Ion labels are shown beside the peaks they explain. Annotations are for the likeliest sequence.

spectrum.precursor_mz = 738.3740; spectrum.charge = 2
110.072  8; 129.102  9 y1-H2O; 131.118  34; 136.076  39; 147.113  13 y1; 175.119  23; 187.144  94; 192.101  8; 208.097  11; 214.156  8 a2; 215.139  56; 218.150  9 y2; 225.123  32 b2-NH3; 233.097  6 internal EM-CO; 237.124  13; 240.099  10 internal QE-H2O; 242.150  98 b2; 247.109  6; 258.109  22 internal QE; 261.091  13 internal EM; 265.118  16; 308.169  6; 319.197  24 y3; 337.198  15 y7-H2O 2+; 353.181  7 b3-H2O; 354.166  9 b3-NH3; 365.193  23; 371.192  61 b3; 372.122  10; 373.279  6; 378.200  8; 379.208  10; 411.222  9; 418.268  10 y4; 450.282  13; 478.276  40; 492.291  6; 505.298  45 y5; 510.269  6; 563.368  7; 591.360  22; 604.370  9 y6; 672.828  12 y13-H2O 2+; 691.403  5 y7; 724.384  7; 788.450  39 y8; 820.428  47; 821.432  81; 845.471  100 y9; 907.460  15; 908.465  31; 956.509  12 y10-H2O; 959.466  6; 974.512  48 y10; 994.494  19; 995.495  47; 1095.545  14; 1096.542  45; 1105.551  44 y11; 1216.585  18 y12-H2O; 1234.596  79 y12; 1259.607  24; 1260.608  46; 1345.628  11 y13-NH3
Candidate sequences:
  LQEMEGPSVSVTAK (99%)
Elemental formula: C62H106N16O23S
Precursor mass error: -0.2 ppm
Matched intensity: 47%
Bond coverage: 12 of 13
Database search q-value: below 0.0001
Neutral mass: 1474.733 Da

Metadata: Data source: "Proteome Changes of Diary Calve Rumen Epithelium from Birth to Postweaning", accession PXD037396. Organism of origin: Bos taurus. The sample: strain: Holstein; material: rumen epithelium. Proteolysis: trypsin. Instrument used: Q Exactive HF. Fragmentation used: HCD.